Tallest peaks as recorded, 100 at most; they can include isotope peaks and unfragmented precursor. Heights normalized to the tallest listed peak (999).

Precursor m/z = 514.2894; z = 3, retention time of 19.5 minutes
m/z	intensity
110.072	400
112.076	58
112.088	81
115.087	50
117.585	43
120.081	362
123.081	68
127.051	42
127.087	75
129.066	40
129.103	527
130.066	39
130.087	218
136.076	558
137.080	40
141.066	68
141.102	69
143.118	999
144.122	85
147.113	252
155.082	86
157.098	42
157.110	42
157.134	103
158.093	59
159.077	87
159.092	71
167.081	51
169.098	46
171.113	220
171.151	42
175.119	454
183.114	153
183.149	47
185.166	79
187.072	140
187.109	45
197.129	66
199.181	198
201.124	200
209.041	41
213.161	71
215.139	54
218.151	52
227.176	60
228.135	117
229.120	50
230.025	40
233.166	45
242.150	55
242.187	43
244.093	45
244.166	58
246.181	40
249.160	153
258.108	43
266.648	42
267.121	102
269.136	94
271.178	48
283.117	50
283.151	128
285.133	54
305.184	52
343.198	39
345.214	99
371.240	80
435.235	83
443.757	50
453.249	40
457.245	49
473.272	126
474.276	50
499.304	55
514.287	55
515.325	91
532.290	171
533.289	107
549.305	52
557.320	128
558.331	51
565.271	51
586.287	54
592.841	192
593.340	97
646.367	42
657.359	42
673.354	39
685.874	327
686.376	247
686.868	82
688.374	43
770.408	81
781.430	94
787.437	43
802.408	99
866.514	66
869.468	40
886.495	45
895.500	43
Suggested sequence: AVGEAGGLVVEEVRR - 99%
Modifications: none
Molecular formula: C65H113N21O22
Error: +6.1 ppm
Explained intensity: 32%
Bond coverage: 8 of 14
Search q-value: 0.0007
Protein match: K(+)-insensitive pyrophosphate-energized proton pump (hppA, A0A0K2GGC2)
Location: 532-546
Protein's organism: Nitrospira moscoviensis
Precursor neutral mass: 1539.846 Da
Order not fixed by the main ion series: A1-V2, G6-L8, E11-R14
Marked peaks: 112.088 imm. R-NH3, 143.118 a2, 144.122 a2+i, 157.110 y1-H2O, 158.093 y1-NH3, 171.113 b2, 175.119 y1, 228.135 b3, 258.108 GEA internal, 443.757 y7(2+), 514.287 parent(3+), 557.320 y10(2+), 592.841 y11(2+), 593.340 y11(2+)+i, 657.359 y12(2+), 685.874 y13(2+), 686.376 y13(2+)+i, 688.374 y5, 770.408 y6-NH3, 787.437 y6, 869.468 y7-NH3, 886.495 y7

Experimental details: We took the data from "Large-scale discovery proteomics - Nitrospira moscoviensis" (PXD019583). Taxonomy: Nitrospira moscoviensis. Sample details: strain: M-1; genome: NZ_CP011801.1; material: cells; medium: NOB mineral salts medium with nitrite; setting: membrane bioreactor, steady state; extract: membrane protein fraction (DDM solubilised). Digestion enzyme: trypsin. Instrument | Q Exactive.